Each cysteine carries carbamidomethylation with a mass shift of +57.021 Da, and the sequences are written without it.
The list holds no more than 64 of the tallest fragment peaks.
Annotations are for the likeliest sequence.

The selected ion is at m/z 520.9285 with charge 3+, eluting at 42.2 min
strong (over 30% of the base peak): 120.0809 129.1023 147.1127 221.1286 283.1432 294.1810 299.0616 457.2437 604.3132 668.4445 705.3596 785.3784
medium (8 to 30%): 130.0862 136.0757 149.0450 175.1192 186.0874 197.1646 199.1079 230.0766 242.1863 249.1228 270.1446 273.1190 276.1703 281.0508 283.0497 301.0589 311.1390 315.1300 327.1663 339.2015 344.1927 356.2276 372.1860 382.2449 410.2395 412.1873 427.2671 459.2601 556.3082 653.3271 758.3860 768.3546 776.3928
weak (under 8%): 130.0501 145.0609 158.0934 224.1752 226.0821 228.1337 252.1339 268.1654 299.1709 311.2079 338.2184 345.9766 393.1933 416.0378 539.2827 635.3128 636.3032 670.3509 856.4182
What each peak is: immonium F = 120.0809, y1-H2O = 129.1023, y1-NH3 = 130.0862, immonium Y = 136.0757, y1 = 147.1127, int(NA-CO) = 158.0934, int(NA) = 186.0874, int(TF-CO) = 221.1286, b2-H2O = 224.1752, int(LN) = 228.1337, int(NN(deam)) = 230.0766, b2 = 242.1863, int(TF) = 249.1228, b5-NH3++ = 270.1446, y2-H2O = 276.1703, int(FY-CO) = 283.1432, y2 = 294.1810, int(LNA) = 299.1709, int(FY) = 311.1390, int(NAE) = 315.1300, b6-NH3++ = 327.1663, b3-H2O = 338.2184, b3-NH3 = 339.2015, b3 = 356.2276, b7++ = 393.1933, b4-NH3 = 410.2395, int(TFY) = 412.1873, b4 = 427.2671, y3 = 457.2437, b5-NH3 = 539.2827, b5 = 556.3082, y4 = 604.3132, b6-NH3 = 653.3271, b6 = 670.3509, y5 = 705.3596, y6-H2O = 758.3860, b7-NH3 = 768.3546, y6 = 776.3928, b7 = 785.3784, b8 = 856.4182
Peptide call: KLNAENN(deam)ATFYFK (95%)
Precursor mass error: +1.1 ppm
Matched intensity: 72%
Protein match: Kininogen-1 (KNG1, P01042)
Residues: 288-300

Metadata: The sample is from Homo sapiens. Fragmentation was done with HCD.